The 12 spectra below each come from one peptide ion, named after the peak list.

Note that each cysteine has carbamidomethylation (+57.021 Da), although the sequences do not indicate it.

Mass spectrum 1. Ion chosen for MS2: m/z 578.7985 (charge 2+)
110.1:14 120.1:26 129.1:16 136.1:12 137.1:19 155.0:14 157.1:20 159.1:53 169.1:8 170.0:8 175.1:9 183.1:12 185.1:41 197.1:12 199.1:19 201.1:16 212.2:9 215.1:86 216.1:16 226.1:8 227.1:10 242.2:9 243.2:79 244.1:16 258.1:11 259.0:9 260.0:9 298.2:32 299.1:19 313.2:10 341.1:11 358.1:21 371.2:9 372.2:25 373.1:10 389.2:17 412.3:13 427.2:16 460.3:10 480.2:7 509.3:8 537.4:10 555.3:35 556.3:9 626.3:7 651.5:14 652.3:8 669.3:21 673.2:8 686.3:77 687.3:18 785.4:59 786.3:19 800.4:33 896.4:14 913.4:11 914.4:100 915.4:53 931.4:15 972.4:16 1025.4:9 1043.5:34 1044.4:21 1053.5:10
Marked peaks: 185.1 [y1], 298.2 [y2], 427.2 [y3], 555.3 [y4], 686.3 [y5], 785.4 [y6], 914.4 [y7], 1043.5 [y8], 243.2 [b2], 372.2 [b3], 972.4 [b8], 669.3 [y5-NH3], 215.1 [a2], 556.3 [y4 iso1], 687.3 [y5 iso1], 786.3 [y6 iso1], 915.4 [y7 iso1], 1044.4 [y8 iso1]
Best hit: LEEVMQELR[Label:13C(6)15N(4)]
Chance of being right: 99%
Other candidates: none found
Monoisotopic mass: 1155.5833 Da
Error: -0.8 ppm
Bonds covered: 8 of 8
Protein match: Coronin-1B (CORO1B, Q9BR76)
Residues whose order the peaks leave open: none

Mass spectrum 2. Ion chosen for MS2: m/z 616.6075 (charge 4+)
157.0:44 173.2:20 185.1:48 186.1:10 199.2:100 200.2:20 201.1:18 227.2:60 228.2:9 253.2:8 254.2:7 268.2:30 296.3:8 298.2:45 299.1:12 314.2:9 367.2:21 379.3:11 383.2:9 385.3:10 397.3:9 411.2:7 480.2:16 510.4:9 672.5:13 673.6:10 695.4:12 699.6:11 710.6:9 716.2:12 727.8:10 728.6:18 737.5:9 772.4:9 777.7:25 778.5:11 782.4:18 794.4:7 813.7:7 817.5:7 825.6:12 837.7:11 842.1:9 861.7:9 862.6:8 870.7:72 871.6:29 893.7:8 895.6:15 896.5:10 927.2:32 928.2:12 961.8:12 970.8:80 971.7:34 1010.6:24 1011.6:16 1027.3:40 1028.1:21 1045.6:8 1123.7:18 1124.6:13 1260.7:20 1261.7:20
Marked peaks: 268.2 [y2], 397.3 [y3], 510.4 [y4], 695.4 [y6], 782.4 [y7], 895.6 [y8], 1010.6 [y9], 1123.7 [y10], 1260.7 [y11], 699.6 [y12++], 777.7 [y14++], 842.1 [y15++], 870.7 [y16++], 927.2 [y17++], 970.8 [y18++], 1027.3 [y19++], 227.2 [b2], 298.2 [b3], 411.2 [b4], 379.3 [y3-H2O], 199.2 [a2], 727.8 [y13++ or b14++], 896.5 [y8 iso1], 1011.6 [y9 iso1], 1124.6 [y10 iso1]
Best hit: LLALLSLGEVGHHIDLSGQLELK[Label:13C(6)15N(2)]
Chance of being right: 99%
Other candidates: none found
Monoisotopic mass: 2462.3988 Da
Error: +0.8 ppm
Bonds covered: 18 of 22
Protein match: Cullin-associated NEDD8-dissociated protein 1 (CAND1, Q86VP6)
Residues whose order the peaks leave open: V10-G11, G18-Q19, L22-K23

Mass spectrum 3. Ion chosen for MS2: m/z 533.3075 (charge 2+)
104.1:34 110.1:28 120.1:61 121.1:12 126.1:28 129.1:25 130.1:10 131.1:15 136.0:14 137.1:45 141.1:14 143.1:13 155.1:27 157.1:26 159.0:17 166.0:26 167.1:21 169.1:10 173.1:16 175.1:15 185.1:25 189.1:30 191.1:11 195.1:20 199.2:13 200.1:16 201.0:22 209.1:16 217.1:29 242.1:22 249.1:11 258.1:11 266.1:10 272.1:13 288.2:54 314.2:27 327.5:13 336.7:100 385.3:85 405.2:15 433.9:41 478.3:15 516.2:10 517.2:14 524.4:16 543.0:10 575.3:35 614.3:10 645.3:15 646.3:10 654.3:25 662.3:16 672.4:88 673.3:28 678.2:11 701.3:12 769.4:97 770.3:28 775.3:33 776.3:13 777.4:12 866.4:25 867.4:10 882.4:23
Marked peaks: 185.1 [y1], 478.3 [y4], 575.3 [y5], 288.2 [y5++], 672.4 [y6], 336.7 [y6++], 769.4 [y7], 385.3 [y7++], 866.4 [y8], 433.9 [y8++], 129.1 [b2], 200.1 [b3], 524.4 [precursor-H2O++], 673.3 [y6 iso1], 770.3 [y7 iso1], 867.4 [y8 iso1]
Best hit: GAAPPPPPVPR[Label:13C(6)15N(4)]
Chance of being right: 99%
Other candidates: none found
Monoisotopic mass: 1064.6006 Da
Error: -0.2 ppm
Bonds covered: 7 of 10
Protein match: KH domain-containing, RNA-binding, signal transduction-associated protein 1 (KHDRBS1, Q07666)
Residues whose order the peaks leave open: G1-A2, P8-P10

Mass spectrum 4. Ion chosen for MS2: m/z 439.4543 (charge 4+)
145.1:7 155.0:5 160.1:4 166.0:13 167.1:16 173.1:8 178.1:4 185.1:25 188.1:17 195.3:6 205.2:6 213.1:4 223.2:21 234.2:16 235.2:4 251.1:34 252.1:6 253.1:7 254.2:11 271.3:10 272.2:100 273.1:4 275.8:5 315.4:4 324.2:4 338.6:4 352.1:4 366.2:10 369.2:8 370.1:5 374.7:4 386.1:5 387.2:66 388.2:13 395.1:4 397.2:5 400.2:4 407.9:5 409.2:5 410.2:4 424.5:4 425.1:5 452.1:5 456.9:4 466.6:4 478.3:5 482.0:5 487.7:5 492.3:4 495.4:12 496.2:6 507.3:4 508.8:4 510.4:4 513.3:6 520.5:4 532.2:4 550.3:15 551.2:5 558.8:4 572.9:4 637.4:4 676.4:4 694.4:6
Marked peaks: 185.1 [y1], 272.2 [y2], 387.2 [y3], 550.3 [y4], 637.4 [y5], 694.4 [y6], 251.1 [b2], 366.2 [b3], 167.1 [y1-H2O], 254.2 [y2-H2O], 369.2 [y3-H2O], 234.2 [b2-NH3], 223.2 [a2], 495.4 [b4 or b13+++], 388.2 [y3 iso1], 551.2 [y4 iso1]
Best hit: LHDEK[Label:13C(6)15N(2)]EETAGSYDSR[Label:13C(6)15N(4)]
Chance of being right: 99%
Other candidates: none found
Monoisotopic mass: 1753.7874 Da
Error: +0.4 ppm
Bonds covered: 8 of 14
Protein match: Protein diaphanous homolog 1 (DIAPH1, O60610)
Residues whose order the peaks leave open: L1-H2, E4-A9

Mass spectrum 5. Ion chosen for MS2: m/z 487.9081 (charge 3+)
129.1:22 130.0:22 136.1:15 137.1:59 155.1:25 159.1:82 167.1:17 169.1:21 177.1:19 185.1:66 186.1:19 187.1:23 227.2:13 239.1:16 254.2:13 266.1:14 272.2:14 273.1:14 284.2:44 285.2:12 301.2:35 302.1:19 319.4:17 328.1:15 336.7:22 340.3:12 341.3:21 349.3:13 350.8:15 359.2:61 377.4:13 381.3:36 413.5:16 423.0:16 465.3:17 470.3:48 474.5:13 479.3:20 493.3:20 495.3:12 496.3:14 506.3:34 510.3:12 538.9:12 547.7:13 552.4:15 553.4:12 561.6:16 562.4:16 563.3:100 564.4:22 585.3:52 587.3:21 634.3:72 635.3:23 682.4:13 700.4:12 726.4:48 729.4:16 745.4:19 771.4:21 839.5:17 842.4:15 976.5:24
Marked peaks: 185.1 [y1], 272.2 [y2], 359.2 [y3], 506.3 [y4], 563.3 [y5], 634.3 [y6], 976.5 [y9], 349.3 [b3], 587.3 [b5], 700.4 [b6], 350.8 [b6++], 552.4 [b10++], 745.4 [y7-NH3], 169.1 [b2-NH3], 682.4 [b6-H2O], 136.1 [immonium Y], 564.4 [y5 iso1], 635.3 [y6 iso1]
Best hit: GQYHTLQAGFSSR[Label:13C(6)15N(4)]
Chance of being right: 99%
Other candidates: none found
Monoisotopic mass: 1460.7036 Da
Error: -0.8 ppm
Bonds covered: 10 of 12
Protein match: Plakophilin-3 (PKP3, Q9Y446)
Residues whose order the peaks leave open: G1-Y3

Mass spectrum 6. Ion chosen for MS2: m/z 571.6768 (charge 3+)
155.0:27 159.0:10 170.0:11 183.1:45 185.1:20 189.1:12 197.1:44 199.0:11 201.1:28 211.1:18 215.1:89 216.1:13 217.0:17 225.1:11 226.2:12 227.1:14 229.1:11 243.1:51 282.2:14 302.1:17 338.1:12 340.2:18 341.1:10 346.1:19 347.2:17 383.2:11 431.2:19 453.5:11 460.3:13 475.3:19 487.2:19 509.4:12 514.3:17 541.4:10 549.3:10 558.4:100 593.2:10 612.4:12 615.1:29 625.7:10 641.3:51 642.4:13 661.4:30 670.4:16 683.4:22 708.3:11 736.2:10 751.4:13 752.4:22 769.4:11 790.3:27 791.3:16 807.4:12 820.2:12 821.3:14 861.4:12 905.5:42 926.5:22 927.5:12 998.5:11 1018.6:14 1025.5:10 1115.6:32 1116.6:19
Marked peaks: 155.0 [y1], 302.1 [y2], 641.3 [y5], 769.4 [y6], 905.5 [y7], 1018.6 [y8], 1115.6 [y9], 558.4 [y9++], 615.1 [y10++], 736.2 [y12++], 243.1 [b2], 751.4 [y6-H2O], 752.4 [y6-NH3], 225.1 [b2-H2O], 338.1 [b3-H2O], 215.1 [a2], 453.5 [y7++ or y11+++], 642.4 [y5 iso1], 1116.6 [y9 iso1]
Best hit: EIIELPLK[Label:13C(6)15N(2)]QPELFK[Label:13C(6)15N(2)]
Chance of being right: 99%
Other candidates: none found
Monoisotopic mass: 1712.0095 Da
Error: -0.5 ppm
Bonds covered: 9 of 13
Protein match: ATPase family gene 2 protein homolog A (AFG2A, Q8NB90)
Residues whose order the peaks leave open: E1-I2, I3-E4, P10-L12

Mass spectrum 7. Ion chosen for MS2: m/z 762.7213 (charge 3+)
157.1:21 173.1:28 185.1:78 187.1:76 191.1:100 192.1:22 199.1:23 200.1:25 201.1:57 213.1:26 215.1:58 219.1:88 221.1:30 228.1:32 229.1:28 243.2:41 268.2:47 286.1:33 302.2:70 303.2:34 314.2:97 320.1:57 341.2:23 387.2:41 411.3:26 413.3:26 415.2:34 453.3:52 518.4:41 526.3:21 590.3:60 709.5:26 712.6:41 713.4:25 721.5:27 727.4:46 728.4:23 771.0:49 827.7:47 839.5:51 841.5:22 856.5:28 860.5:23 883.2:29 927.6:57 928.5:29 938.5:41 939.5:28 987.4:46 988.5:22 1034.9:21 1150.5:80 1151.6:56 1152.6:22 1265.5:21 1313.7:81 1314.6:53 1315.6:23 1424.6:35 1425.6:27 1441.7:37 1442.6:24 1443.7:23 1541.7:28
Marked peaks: 268.2 [y2], 199.1 [y3++], 453.3 [y4], 590.3 [y5], 727.4 [y6], 856.5 [y7], 987.4 [y8], 1150.5 [y9], 1313.7 [y10], 1441.7 [y11], 721.5 [y11++], 771.0 [y12++], 827.7 [y13++], 927.6 [y15++], 1034.9 [y17++], 219.1 [b2], 320.1 [b3], 201.1 [b2-H2O], 415.2 [b4-H2O], 1541.7 [b13-H2O], 191.1 [a2], 728.4 [y6 iso1], 988.5 [y8 iso1], 1151.6 [y9 iso1], 1314.6 [y10 iso1], 1442.6 [y11 iso1]
Best hit: FATLAELVQYYMEHHGQLK[Label:13C(6)15N(2)]
Chance of being right: 99%
Other candidates: none found
Monoisotopic mass: 2285.1394 Da
Error: +1.2 ppm
Bonds covered: 15 of 18
Protein match: Tyrosine-protein phosphatase non-receptor type 11 (PTPN11, Q06124)
Residues whose order the peaks leave open: F1-A2, A5-E6, L18-K19

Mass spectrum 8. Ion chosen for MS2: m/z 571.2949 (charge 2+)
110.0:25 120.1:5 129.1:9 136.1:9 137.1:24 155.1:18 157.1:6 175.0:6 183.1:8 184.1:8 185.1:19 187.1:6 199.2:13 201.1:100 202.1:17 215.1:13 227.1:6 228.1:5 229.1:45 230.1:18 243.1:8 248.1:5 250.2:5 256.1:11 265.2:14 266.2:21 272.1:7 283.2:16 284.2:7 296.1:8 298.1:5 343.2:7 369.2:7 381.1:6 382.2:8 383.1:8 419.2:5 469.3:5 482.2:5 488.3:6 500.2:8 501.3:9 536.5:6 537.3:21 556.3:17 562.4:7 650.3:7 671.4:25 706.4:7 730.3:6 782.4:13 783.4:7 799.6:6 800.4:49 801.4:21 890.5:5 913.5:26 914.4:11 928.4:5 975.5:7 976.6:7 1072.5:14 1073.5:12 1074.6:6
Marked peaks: 155.1 [y1], 283.2 [y2], 382.2 [y3], 469.3 [y4], 556.3 [y5], 671.4 [y6], 800.4 [y7], 913.5 [y8], 229.1 [b2], 137.1 [y1-H2O], 265.2 [y2-H2O], 266.2 [y2-NH3], 782.4 [y7-H2O], 201.1 [a2], 562.4 [precursor-H2O++], 801.4 [y7 iso1], 914.4 [y8 iso1]
Best hit: DLIEDSSVQK[Label:13C(6)15N(2)]
Chance of being right: 99%
Other candidates: none found
Monoisotopic mass: 1140.5754 Da
Error: -0.1 ppm
Bonds covered: 8 of 9
Protein match: La-related protein 4 (LARP4, Q71RC2)
Residues whose order the peaks leave open: D1-L2

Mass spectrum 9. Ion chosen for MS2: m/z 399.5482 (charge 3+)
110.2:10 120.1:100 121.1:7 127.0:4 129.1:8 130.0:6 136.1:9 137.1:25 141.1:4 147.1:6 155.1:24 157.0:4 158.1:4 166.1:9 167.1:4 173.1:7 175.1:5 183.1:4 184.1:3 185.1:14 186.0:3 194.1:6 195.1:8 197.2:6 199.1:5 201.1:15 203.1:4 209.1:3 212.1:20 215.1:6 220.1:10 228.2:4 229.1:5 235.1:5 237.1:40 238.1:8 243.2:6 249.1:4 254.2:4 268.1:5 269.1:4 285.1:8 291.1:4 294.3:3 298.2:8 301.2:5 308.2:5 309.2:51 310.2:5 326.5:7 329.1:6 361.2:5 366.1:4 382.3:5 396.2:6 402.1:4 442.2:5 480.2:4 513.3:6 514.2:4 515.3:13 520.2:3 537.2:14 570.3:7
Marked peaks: 155.1 [y1], 212.1 [y2], 309.2 [y3], 480.2 [y5], 537.2 [y6], 237.1 [b2], 513.3 [b4], 137.1 [y1-H2O], 195.1 [y2-NH3], 209.1 [a2], 120.1 [immonium F], 136.1 [immonium Y]
Best hit: VHYLFGGNPGK[Label:13C(6)15N(2)]
Chance of being right: 99%
Other candidates: none found
Monoisotopic mass: 1195.6229 Da
Error: -0.1 ppm
Bonds covered: 7 of 10
Protein match: Muskelin (MKLN1, Q9UL63)
Residues whose order the peaks leave open: V1-H2, Y3-L4, G7-N8

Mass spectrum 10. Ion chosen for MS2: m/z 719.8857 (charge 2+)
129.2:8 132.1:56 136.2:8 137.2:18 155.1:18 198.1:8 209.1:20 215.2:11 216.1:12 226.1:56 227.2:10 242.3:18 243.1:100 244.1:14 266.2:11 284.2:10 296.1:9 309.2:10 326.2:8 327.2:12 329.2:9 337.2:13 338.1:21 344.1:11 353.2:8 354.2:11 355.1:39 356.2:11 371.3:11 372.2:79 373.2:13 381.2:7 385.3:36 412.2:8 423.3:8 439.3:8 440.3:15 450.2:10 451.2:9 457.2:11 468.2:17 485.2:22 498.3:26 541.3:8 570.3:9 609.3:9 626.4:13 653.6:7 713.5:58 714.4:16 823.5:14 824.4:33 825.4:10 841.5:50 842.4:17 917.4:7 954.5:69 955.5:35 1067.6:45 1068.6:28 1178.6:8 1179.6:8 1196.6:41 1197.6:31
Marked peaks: 155.1 [y1], 284.2 [y2], 385.3 [y3], 498.3 [y4], 626.4 [y5], 713.5 [y6], 841.5 [y7], 954.5 [y8], 1067.6 [y9], 1196.6 [y10], 243.1 [b2], 372.2 [b3], 485.2 [b4], 137.2 [y1-H2O], 266.2 [y2-H2O], 609.3 [y5-NH3], 823.5 [y7-H2O], 824.4 [y7-NH3], 412.2 [y7-H2O++], 226.1 [b2-NH3], 354.2 [b3-H2O], 355.1 [b3-NH3], 468.2 [b4-NH3], 215.2 [a2], 344.1 [a3], 457.2 [a4], 570.3 [a5], 356.2 [b3-NH3 iso1], 373.2 [b3 iso1], 714.4 [y6 iso1], 825.4 [y7-NH3 iso1], 842.4 [y7 iso1], 955.5 [y8 iso1], 1068.6 [y9 iso1], 1197.6 [y10 iso1]
Best hit: NQELLQSQLTEK[Label:13C(6)15N(2)]
Chance of being right: 99%
Other candidates: none found
Monoisotopic mass: 1437.7555 Da
Error: +1.0 ppm
Bonds covered: 10 of 11
Protein match: General vesicular transport factor p115 (USO1, O60763)
Residues whose order the peaks leave open: N1-Q2

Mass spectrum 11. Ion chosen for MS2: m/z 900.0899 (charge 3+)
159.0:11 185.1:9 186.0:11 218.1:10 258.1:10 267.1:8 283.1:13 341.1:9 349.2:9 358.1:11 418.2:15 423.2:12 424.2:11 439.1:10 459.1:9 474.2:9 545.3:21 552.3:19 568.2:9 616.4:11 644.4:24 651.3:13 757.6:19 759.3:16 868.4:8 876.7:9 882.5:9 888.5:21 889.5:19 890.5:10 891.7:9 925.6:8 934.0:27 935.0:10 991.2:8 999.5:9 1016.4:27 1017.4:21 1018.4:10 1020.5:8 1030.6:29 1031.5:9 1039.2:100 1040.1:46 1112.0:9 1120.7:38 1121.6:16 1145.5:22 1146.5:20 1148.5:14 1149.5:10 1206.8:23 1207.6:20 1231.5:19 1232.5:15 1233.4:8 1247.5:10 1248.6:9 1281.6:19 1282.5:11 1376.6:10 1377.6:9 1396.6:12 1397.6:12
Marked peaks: 185.1 [y1], 474.2 [y4], 545.3 [y5], 644.4 [y6], 759.3 [y7], 888.5 [y8], 1016.4 [y9], 1145.5 [y10], 1281.6 [y11], 1396.6 [y12], 934.0 [y16++], 1039.2 [y18++], 1120.7 [y19++], 159.0 [b2], 459.1 [b5], 1206.8 [y21++ or b22++], 1017.4 [y9 iso1], 1146.5 [y10 iso1], 1282.5 [y11 iso1], 1397.6 [y12 iso1]
Best hit: TGQGDYPLNNELDK[Label:13C(6)15N(2)]EQEDVASTTR[Label:13C(6)15N(4)]
Chance of being right: 99%
Other candidates: none found
Monoisotopic mass: 2697.2485 Da
Error: -0.2 ppm
Bonds covered: 14 of 23
Protein match: E3 UFM1-protein ligase 1 (UFL1, O94874)
Residues whose order the peaks leave open: T1-G2, Q3-D5, P7-L8, N9-L12, S21-T23

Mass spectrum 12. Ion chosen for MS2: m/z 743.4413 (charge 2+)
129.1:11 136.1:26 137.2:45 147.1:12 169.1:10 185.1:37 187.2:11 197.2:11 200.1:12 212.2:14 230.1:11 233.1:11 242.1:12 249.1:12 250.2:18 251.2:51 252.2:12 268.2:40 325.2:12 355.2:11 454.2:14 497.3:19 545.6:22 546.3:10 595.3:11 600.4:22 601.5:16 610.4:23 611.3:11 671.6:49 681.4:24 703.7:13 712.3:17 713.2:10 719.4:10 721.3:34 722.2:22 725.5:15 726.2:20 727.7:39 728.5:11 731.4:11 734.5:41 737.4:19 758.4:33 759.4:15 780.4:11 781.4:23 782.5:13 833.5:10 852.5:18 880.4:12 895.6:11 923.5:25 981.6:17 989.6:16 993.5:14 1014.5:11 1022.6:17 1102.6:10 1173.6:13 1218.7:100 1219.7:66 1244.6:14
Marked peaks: 185.1 [y1], 497.3 [y4], 781.4 [y8], 852.5 [y9], 923.5 [y10], 1022.6 [y11], 1218.7 [y13], 268.2 [b2], 833.5 [b9], 989.6 [b11], 1102.6 [b12], 1173.6 [b13], 250.2 [b2-H2O], 251.2 [b2-NH3], 546.3 [b5-NH3], 734.5 [precursor-H2O++], 782.5 [y8 iso1], 1219.7 [y13 iso1]
Best hit: TR[Label:13C(6)15N(4)]PVVAAGAVGLAQR[Label:13C(6)15N(4)]
Chance of being right: 99%
Other candidates: none found
Monoisotopic mass: 1484.8690 Da
Error: -0.7 ppm
Bonds covered: 10 of 14
Protein match: Medium-chain specific acyl-CoA dehydrogenase, mitochondrial (ACADM, P11310)
Residues whose order the peaks leave open: T1-R2, P3-V4, G8-A9, V10-G11

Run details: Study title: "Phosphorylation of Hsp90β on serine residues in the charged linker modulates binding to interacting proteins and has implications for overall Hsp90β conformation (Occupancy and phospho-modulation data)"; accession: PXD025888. The sample is from Homo sapiens. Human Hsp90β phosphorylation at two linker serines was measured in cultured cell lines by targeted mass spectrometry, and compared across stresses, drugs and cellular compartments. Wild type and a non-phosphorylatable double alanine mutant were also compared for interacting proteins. MS instrument: Orbitrap Fusion. Fragments were measured at unit resolution, so match them within 0.5 m/z.